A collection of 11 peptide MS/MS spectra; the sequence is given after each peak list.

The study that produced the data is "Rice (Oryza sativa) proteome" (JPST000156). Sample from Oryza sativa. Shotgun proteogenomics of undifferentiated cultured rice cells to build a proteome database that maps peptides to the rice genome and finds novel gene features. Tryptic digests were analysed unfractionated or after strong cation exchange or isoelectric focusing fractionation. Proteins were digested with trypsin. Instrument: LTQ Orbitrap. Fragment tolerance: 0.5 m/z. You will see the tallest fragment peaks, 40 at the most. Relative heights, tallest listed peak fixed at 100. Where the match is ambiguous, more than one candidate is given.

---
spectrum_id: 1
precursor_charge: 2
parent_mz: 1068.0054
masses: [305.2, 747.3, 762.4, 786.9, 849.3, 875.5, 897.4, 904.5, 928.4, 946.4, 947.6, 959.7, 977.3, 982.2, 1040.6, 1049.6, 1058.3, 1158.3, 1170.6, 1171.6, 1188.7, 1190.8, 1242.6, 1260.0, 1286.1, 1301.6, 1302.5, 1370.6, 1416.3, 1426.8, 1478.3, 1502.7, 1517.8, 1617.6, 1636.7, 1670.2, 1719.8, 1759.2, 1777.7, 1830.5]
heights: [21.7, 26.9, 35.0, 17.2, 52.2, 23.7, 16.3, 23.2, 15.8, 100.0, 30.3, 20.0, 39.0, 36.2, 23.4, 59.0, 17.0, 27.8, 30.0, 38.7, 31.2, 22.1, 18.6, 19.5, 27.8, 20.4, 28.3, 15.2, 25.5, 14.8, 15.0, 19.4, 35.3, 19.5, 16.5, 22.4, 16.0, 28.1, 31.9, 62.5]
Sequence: VIDSEIEC[Carbamidomethyl]IVQSEEGAASAK, probability 90%; alternatively GNWGTTTDEILAQETGEALK via the M+1 peak, probability 5%
More than one peptide fits the precursor and some of the fragments.
PTMs: carbamidomethylation on C8
Peaks accounted for (best match):
| m/z | ion |
|---|---|
| 305.2 | y3 |
| 762.4 | y8 |
| 849.3 | y9 |
| 977.3 | y10 |
| 1478.3 | y14 |
| 904.5 | y17(2+) |
| 946.4 | b8 |
| 1158.3 | b10 |
| 1502.7 | b13 |
| 1830.5 | b17 |
| 928.4 | b8-18 |
| 947.6 | b8 M+1 |

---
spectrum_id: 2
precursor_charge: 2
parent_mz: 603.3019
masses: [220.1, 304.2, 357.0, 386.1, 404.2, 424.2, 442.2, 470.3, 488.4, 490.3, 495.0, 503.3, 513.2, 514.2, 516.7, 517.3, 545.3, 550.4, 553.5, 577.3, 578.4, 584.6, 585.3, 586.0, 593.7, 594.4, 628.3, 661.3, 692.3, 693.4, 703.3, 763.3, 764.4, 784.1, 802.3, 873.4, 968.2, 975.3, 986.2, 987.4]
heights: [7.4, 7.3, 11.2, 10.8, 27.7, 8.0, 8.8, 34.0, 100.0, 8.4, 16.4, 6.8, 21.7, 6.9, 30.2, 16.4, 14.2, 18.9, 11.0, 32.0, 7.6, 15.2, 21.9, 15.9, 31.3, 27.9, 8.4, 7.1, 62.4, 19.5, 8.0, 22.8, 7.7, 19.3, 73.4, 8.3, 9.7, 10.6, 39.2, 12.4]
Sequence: TVESQSAVALNS, probability 90%
PTMs: none
Peaks accounted for:
| m/z | ion |
|---|---|
| 220.1 | y2 |
| 404.2 | y4 |
| 503.3 | y5 |
| 661.3 | y7 |
| 545.3 | b5 |
| 703.3 | b7 |
| 802.3 | b8 |
| 873.4 | b9 |
| 386.1 | y4-18 |
| 517.3 | a5 |

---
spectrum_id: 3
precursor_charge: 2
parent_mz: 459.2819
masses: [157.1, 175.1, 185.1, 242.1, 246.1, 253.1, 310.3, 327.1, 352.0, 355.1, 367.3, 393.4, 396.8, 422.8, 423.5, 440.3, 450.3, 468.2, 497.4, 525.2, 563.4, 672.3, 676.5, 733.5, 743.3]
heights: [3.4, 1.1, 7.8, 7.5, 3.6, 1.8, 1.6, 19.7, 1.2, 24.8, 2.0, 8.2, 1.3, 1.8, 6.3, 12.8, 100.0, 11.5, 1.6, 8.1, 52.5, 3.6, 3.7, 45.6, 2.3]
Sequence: ALGLLGFAR, probability 99%
PTMs: none
Peaks accounted for:
| m/z | ion |
|---|---|
| 175.1 | y1 |
| 246.1 | y2 |
| 393.4 | y3 |
| 563.4 | y5 |
| 676.5 | y6 |
| 733.5 | y7 |
| 185.1 | b2 |
| 242.1 | b3 |
| 355.1 | b4 |
| 468.2 | b5 |
| 525.2 | b6 |
| 672.3 | b7 |
| 743.3 | b8 |
| 327.1 | a4 |
| 440.3 | a5 |

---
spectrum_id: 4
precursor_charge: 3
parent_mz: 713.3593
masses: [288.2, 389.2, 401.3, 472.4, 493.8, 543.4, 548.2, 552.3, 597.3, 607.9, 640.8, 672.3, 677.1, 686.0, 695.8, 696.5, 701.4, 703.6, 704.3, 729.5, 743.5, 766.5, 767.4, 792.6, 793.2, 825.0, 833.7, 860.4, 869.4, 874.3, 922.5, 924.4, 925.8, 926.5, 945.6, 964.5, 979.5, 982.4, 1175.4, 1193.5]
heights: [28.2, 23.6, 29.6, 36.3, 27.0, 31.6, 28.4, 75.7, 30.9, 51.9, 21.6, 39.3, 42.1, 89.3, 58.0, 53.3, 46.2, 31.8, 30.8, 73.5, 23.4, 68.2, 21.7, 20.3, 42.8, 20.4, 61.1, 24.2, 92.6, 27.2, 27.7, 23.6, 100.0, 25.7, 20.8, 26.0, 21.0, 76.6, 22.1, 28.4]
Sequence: EDIATAEHAIAASEGEAALLR, probability 90%
PTMs: none
Peaks accounted for:
| m/z | ion |
|---|---|
| 288.2 | y2 |
| 401.3 | y3 |
| 472.4 | y4 |
| 543.4 | y5 |
| 672.3 | y6 |
| 729.5 | y7 |
| 945.6 | y9 |
| 1193.5 | b12 |
| 597.3 | b12(2+) |
| 640.8 | b13(2+) |
| 833.7 | b17(2+) |
| 869.4 | b18(2+) |
| 925.8 | b19(2+) |
| 982.4 | b20(2+) |
| 825.0 | b17-18(2+) |
| 860.4 | b18-18(2+) |

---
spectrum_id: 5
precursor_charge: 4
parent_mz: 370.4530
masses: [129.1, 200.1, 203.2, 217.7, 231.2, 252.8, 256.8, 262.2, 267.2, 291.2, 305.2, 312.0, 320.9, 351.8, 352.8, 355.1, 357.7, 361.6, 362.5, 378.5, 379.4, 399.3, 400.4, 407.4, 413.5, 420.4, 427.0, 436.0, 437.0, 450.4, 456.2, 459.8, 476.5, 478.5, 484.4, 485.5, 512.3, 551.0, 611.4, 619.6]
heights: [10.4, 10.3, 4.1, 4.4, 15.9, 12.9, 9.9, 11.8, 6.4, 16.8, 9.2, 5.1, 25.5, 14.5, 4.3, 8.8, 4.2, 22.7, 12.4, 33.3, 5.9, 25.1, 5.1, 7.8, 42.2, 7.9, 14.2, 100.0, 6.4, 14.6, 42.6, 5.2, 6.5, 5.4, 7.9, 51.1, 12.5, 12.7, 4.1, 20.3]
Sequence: LKHMVDDKIHSR, probability 99%
PTMs: none
Peaks accounted for:
| m/z | ion |
|---|---|
| 262.2 | y2 |
| 399.3 | y3 |
| 200.1 | y3(2+) |
| 512.3 | y4 |
| 256.8 | y4(2+) |
| 320.9 | y5(2+) |
| 378.5 | y6(2+) |
| 252.8 | y6(3+) |
| 436.0 | y7(2+) |
| 291.2 | y7(3+) |
| 485.5 | y8(2+) |
| 551.0 | y9(2+) |
| 619.6 | y10(2+) |
| 413.5 | y10(3+) |
| 456.2 | y11(3+) |
| 305.2 | b5(2+) |
| 420.4 | b7(2+) |
| 484.4 | b8(2+) |
| 400.4 | y3 M+1 |

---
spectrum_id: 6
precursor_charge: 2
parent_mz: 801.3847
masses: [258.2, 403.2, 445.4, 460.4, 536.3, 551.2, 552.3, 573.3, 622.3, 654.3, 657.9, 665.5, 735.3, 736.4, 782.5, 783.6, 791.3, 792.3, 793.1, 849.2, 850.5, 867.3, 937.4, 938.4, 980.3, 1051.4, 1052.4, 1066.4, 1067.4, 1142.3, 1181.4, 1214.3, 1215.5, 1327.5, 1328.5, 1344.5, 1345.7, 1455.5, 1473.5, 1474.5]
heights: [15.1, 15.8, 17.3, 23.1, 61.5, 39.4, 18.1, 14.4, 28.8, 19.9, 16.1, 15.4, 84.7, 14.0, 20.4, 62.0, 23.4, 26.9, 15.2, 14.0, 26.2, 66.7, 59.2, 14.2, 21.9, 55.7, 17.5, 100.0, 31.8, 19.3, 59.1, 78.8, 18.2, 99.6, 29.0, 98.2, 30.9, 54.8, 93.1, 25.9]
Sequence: KEYDESDLAYLQK, probability 99%
PTMs: none
Peaks accounted for:
| m/z | ion |
|---|---|
| 551.2 | y4 |
| 622.3 | y5 |
| 735.3 | y6 |
| 850.5 | y7 |
| 937.4 | y8 |
| 1066.4 | y9 |
| 1181.4 | y10 |
| 1344.5 | y11 |
| 1473.5 | y12 |
| 258.2 | b2 |
| 536.3 | b4 |
| 665.5 | b5 |
| 867.3 | b7 |
| 980.3 | b8 |
| 1051.4 | b9 |
| 1214.3 | b10 |
| 1327.5 | b11 |
| 1455.5 | b12 |
| 460.4 | y8-18(2+) |
| 403.2 | b3-18 |
| 849.2 | b7-18 |
| 792.3 | p-18(2+) |
| 552.3 | y4 M+1 |
| 736.4 | y6 M+1 |
| 938.4 | y8 M+1 |
| 1052.4 | b9 M+1 |
| 1067.4 | y9 M+1 |
| 1215.5 | b10 M+1 |
| 1328.5 | b11 M+1 |
| 1345.7 | y11 M+1 |
| 1474.5 | y12 M+1 |

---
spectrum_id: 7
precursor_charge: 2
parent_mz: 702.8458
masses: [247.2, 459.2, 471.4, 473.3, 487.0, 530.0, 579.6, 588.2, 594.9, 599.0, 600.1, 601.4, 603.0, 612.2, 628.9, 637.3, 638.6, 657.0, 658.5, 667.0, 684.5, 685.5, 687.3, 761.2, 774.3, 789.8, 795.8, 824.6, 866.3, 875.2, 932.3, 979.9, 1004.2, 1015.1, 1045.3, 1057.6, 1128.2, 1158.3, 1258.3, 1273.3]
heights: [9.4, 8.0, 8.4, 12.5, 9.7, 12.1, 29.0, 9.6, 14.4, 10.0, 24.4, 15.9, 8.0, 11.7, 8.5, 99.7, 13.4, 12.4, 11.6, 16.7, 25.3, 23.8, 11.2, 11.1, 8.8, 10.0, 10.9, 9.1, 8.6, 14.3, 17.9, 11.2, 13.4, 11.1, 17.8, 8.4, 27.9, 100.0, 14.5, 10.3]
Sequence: TLWENC[Carbamidomethyl]QLLDL, probability 99%
PTMs: carbamidomethylation on C6
Peaks accounted for:
| m/z | ion |
|---|---|
| 247.2 | y2 |
| 473.3 | y4 |
| 761.2 | y6 |
| 875.2 | y7 |
| 1004.2 | y8 |
| 530.0 | b4 |
| 932.3 | b7 |
| 1045.3 | b8 |
| 1158.3 | b9 |
| 1273.3 | b10 |

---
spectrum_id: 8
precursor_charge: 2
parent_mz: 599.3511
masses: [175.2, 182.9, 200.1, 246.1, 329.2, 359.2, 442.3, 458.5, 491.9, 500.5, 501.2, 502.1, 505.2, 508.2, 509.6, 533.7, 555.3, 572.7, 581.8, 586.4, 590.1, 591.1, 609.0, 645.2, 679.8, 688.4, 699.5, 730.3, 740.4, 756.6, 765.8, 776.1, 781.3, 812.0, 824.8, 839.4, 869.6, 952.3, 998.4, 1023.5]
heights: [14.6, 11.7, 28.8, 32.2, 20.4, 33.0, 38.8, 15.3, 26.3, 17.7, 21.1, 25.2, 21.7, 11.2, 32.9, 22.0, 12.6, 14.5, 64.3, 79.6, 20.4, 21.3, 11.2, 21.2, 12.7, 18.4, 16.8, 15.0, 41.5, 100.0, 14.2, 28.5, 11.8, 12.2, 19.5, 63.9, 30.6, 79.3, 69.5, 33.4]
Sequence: AQELGLQVIAR, probability 99%
PTMs: none
Peaks accounted for:
| m/z | ion |
|---|---|
| 175.2 | y1 |
| 246.1 | y2 |
| 359.2 | y3 |
| 458.5 | y4 |
| 586.4 | y5 |
| 699.5 | y6 |
| 756.6 | y7 |
| 869.6 | y8 |
| 998.4 | y9 |
| 200.1 | b2 |
| 329.2 | b3 |
| 442.3 | b4 |
| 740.4 | b7 |
| 839.4 | b8 |
| 952.3 | b9 |
| 1023.5 | b10 |
| 182.9 | b2-17 |
| 590.1 | p-18(2+) |

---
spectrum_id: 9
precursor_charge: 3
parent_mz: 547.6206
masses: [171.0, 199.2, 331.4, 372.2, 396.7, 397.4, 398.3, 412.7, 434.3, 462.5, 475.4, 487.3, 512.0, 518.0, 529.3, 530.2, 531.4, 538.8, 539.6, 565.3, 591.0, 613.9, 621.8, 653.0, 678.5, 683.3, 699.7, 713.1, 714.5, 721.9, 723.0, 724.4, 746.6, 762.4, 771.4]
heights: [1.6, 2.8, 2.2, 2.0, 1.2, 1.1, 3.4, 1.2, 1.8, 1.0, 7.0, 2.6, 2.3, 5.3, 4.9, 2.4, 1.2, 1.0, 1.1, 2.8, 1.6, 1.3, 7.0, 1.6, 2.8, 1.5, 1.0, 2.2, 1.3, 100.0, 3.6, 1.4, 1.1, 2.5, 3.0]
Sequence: VVSLLDEEHPDLFK, probability 90%
PTMs: none
Peaks accounted for:
| m/z | ion |
|---|---|
| 565.3 | y9(2+) |
| 621.8 | y10(2+) |
| 678.5 | y11(2+) |
| 721.9 | y12(2+) |
| 771.4 | y13(2+) |
| 199.2 | b2 |
| 512.0 | b9(2+) |
| 762.4 | y13-18(2+) |

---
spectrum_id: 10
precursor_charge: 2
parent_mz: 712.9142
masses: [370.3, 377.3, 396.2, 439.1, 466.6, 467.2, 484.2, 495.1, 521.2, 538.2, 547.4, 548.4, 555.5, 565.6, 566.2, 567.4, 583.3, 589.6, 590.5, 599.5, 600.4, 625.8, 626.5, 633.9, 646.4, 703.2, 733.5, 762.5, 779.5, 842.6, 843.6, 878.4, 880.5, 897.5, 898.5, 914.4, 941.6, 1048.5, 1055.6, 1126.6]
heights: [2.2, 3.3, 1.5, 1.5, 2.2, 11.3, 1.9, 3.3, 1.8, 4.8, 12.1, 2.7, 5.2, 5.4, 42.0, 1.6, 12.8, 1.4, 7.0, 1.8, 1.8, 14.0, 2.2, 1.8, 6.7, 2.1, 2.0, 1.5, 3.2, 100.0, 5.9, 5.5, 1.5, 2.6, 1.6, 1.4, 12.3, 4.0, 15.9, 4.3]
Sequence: AGVAANVPVVGLTTR, probability 99%
PTMs: none
Peaks accounted for:
| m/z | ion |
|---|---|
| 377.3 | y3 |
| 547.4 | y5 |
| 646.4 | y6 |
| 842.6 | y8 |
| 941.6 | y9 |
| 1055.6 | y10 |
| 1126.6 | y11 |
| 370.3 | b5 |
| 583.3 | b7 |
| 779.5 | b9 |
| 878.4 | b10 |
| 1048.5 | b12 |
| 590.5 | y12-18(2+) |
| 467.2 | b6-17 |
| 566.2 | b7-17 |
| 548.4 | y5 M+1 |
| 567.4 | b7-17 M+1 |
| 843.6 | y8 M+1 |

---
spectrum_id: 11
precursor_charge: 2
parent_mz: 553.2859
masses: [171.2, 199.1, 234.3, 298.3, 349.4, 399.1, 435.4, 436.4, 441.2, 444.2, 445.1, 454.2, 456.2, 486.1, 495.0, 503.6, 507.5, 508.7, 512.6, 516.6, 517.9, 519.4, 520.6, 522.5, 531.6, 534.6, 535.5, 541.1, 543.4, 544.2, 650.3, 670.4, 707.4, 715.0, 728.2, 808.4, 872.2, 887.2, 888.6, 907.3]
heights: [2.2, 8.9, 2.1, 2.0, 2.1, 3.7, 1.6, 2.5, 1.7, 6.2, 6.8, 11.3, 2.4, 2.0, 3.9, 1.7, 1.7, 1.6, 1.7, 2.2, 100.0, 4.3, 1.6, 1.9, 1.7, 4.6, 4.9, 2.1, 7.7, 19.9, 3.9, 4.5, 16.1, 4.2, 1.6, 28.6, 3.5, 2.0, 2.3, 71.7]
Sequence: VVVTGDVSDSK, probability 99%
PTMs: none
Peaks accounted for:
| m/z | ion |
|---|---|
| 234.3 | y2 |
| 349.4 | y3 |
| 436.4 | y4 |
| 650.3 | y6 |
| 707.4 | y7 |
| 808.4 | y8 |
| 907.3 | y9 |
| 454.2 | y9(2+) |
| 199.1 | b2 |
| 399.1 | b4 |
| 456.2 | b5 |
| 670.4 | b7 |
| 171.2 | a2 |
| 543.4 | a6 |
| 544.2 | p-18(2+) |